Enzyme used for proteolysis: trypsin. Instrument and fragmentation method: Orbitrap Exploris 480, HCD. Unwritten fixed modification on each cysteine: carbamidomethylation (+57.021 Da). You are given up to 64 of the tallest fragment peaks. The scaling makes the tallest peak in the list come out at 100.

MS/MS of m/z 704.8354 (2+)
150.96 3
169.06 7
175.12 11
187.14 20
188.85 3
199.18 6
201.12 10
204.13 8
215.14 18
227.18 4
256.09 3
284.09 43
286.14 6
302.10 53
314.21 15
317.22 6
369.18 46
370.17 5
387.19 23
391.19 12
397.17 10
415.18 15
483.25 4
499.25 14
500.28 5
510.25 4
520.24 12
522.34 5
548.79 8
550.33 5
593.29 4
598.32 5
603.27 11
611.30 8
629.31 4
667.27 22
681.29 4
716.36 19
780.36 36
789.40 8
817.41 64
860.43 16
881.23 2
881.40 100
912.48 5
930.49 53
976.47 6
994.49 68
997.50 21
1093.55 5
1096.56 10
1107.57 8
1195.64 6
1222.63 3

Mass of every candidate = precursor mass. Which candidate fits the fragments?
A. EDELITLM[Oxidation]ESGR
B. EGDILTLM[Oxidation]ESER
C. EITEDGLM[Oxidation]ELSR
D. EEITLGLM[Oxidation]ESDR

B, namely EGDILTLM[Oxidation]ESER.

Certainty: confident
Peak labels: [(169.06, "b2-H2O+"), (175.12, "y1+"), (187.14, "int LT-CO"), (199.18, "int IL-CO"), (215.14, "int LT"), (227.18, "int IL"), (284.09, "b3-H2O+"), (286.14, "int GDI"), (302.10, "b3+"), (387.19, "a4+"), (391.19, "y3+"), (397.17, "b4-H2O+"), (415.18, "b4+"), (510.25, "b5-H2O+"), (520.24, "y4+"), (603.27, "y5-CH4SO+"), (611.30, "b6-H2O+"), (667.27, "y5+"), (716.36, "y6-CH4SO+"), (780.36, "y6+"), (817.41, "y7-CH4SO+"), (881.40, "y7+"), (930.49, "y8-CH4SO+"), (976.47, "y8-H2O+"), (994.49, "y8+"), (1107.57, "y9+")]